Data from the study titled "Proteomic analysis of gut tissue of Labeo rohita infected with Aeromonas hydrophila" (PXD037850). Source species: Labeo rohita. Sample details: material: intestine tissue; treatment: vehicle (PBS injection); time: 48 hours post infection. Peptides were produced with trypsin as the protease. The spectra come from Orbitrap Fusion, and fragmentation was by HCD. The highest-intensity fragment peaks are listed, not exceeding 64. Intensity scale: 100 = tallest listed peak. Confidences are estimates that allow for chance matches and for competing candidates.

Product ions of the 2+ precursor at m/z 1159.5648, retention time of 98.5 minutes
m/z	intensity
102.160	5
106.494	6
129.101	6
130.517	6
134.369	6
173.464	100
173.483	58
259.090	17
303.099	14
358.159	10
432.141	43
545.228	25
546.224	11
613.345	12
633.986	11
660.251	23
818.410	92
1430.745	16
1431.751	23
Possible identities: {"[Acetyl]-MEELDVEPSTTLIPGAGFNQK": 0.90}
PTMs: acetylation on the N-terminus
Monoisotopic mass: 2317.1148 Da
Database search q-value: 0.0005
Order not shown by the fragments: M1-E2, V6-E7, P8-I13, P14-K21
What each peak is:
m/z 129.101: y1-H2O
m/z 259.090: int(EE)
m/z 303.099: b2
m/z 358.159: int(ELD)
m/z 432.141: b3
m/z 545.228: b4
m/z 660.251: b5
m/z 818.410: y8
m/z 1430.745: y14
m/z 1431.751: y14+i